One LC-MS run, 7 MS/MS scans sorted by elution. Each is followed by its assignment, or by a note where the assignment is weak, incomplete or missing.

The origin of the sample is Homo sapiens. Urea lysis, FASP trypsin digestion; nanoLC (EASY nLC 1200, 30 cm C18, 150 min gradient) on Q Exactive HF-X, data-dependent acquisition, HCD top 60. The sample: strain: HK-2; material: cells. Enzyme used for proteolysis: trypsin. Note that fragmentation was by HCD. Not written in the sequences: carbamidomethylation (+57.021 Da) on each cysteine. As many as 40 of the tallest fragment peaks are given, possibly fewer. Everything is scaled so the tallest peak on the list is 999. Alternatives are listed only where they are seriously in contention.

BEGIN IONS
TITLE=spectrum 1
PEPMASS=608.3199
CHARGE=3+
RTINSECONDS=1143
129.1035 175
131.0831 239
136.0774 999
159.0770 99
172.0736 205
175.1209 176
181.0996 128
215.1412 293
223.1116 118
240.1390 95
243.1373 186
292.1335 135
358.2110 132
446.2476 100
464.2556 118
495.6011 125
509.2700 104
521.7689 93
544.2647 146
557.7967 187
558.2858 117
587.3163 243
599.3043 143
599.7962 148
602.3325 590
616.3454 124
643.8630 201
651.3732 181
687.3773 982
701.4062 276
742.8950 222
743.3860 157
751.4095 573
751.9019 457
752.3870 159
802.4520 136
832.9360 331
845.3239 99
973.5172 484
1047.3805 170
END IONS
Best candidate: SAYQSITHYRPVSASR (90%)
Elemental formula: C79H123N25O25
Species: Homo sapiens
Fragment annotation: 131.0831 -> a2, 136.0774 -> imm(Y), 159.0770 -> b2, 175.1209 -> y1, 215.1412 -> internal-IT, 292.1335 -> internal-YQ, 558.2858 -> internal-THYR, 587.3163 -> y10^2, 616.3454 -> y6, 643.8630 -> y11^2, 687.3773 -> y12^2, 742.8950 -> y13-NH3^2, 751.4095 -> y13^2, 832.9360 -> y14^2

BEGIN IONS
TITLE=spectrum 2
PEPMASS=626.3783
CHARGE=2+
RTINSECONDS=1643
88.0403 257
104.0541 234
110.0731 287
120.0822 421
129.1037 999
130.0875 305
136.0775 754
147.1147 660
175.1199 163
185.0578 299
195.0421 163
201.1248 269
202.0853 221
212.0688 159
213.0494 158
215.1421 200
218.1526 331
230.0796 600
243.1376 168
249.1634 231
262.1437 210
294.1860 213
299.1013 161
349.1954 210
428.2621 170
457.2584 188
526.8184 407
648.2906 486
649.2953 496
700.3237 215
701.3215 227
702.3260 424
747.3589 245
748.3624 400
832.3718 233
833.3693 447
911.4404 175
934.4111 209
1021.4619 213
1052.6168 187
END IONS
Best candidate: KAPDDLVAPVVK (50%)
Fragment annotation: 88.0403 -> imm(D), 129.1037 -> y1-H2O, 130.0875 -> y1-NH3, 147.1147 -> y1, 1052.6168 -> y10

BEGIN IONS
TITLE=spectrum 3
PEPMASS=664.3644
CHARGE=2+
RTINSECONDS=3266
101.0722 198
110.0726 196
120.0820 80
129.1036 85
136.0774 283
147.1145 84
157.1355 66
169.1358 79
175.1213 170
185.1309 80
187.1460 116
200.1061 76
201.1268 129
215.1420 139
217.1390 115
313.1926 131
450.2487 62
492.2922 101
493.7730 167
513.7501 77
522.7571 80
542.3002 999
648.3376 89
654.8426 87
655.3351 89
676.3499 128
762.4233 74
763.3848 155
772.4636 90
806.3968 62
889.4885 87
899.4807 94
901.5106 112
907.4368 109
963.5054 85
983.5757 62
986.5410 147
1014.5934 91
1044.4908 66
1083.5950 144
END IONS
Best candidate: IMPPSALDQLSR (80%)
Fragment annotation: 101.0722 -> imm(Q), 175.1213 -> y1, 217.1390 -> a2, 493.7730 -> y9^2, 542.3002 -> y10^2, 889.4885 -> y8, 986.5410 -> y9, 1083.5950 -> y10

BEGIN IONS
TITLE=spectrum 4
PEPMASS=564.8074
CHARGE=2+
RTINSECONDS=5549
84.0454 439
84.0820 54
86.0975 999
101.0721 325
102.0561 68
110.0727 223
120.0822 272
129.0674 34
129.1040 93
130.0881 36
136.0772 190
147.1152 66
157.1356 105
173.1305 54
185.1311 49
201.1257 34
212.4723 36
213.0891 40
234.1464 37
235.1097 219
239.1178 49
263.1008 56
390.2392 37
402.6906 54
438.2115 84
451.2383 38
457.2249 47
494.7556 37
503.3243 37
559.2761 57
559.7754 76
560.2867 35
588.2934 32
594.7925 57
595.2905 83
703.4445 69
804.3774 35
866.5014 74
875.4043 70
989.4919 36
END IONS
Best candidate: DFYSLLGVSK (85%)
Elemental formula: C53H81N11O16
Species: Homo sapiens
Fragment annotation: 84.0820 -> imm(K-NH3), 86.0975 -> imm(L/I), 120.0822 -> imm(F), 129.1040 -> y1-H2O, 130.0881 -> y1-NH3, 136.0772 -> imm(Y), 147.1152 -> y1, 173.1305 -> internal-SL-CO, 201.1257 -> internal-SL, 234.1464 -> y2, 235.1097 -> a2, 263.1008 -> b2, 390.2392 -> y4, 503.3243 -> y5, 703.4445 -> y7, 866.5014 -> y8

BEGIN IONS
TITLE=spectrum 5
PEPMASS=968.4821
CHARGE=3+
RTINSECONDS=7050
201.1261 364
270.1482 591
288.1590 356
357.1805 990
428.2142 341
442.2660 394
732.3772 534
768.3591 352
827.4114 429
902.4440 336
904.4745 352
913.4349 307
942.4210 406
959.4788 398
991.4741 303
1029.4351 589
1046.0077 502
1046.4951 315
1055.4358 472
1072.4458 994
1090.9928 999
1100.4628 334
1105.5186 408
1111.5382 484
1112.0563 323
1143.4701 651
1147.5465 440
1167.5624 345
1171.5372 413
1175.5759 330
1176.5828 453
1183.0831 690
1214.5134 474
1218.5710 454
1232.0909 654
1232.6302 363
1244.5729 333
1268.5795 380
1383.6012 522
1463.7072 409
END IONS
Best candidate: STVLSLDWHPNNVLLAAGSCDFK[+43.0058]CR (40%)
Fragment annotation: 270.1482 -> b3-H2O, 288.1590 -> b3, 732.3772 -> b13^2, 768.3591 -> y5, 827.4114 -> y14^2, 1055.4358 -> y8-NH3, 1072.4458 -> y8, 1143.4701 -> y9, 1214.5134 -> y10, 1232.6302 -> b11-H2O, 1463.7072 -> b13

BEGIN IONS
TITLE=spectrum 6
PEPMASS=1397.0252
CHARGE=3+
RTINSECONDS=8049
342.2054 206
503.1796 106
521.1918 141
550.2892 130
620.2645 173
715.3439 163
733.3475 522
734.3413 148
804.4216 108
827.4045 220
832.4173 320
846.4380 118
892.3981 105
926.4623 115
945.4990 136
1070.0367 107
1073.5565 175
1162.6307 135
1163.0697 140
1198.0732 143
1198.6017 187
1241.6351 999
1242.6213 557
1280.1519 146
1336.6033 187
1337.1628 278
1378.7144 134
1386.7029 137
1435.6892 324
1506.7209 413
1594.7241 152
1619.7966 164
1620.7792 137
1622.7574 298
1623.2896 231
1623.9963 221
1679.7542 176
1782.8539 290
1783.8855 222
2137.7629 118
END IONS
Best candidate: LVEFEDVLGACNAVNYAADNQIYIAGHPAFVNYSTSQK (90%)
Elemental formula: C187H278N48O60S
Species: Homo sapiens
Fragment annotation: 342.2054 -> b3, 521.1918 -> internal-EFED, 550.2892 -> y5, 715.3439 -> b6-H2O, 733.3475 -> b6, 804.4216 -> a7, 827.4045 -> y7, 832.4173 -> b7, 926.4623 -> y8, 945.4990 -> b8, 1073.5565 -> b10, 1198.0732 -> y22^2, 1241.6351 -> y11, 1435.6892 -> y13, 1506.7209 -> y14, 1619.7966 -> y15, 1622.7574 -> y30^2, 1623.2896 -> b30-H2O^2, 1782.8539 -> y16

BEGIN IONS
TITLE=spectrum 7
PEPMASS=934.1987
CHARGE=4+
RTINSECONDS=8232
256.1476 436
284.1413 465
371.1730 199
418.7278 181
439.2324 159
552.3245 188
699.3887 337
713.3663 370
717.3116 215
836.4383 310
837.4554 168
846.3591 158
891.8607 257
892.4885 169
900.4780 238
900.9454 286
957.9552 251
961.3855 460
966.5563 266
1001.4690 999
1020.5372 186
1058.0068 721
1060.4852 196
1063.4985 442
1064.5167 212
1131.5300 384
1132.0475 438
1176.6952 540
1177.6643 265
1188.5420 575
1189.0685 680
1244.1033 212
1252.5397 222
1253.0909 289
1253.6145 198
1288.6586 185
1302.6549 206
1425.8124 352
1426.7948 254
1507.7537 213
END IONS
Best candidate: GLPWSCSVEDVQNFLSDCTIHD[-18.0106]GAAGVHFIYTR (35%)
Fragment annotation: 371.1730 -> internal-PWS, 418.7278 -> y6^2, 439.2324 -> y3, 552.3245 -> y4, 699.3887 -> y5, 713.3663 -> y13^2, 717.3116 -> internal-PWSCSV, 836.4383 -> y6, 957.9552 -> y17^2, 1001.4690 -> y18^2, 1058.0068 -> y19^2, 1131.5300 -> y20^2, 1188.5420 -> y21^2, 1244.1033 -> y22-NH3^2, 1288.6586 -> y12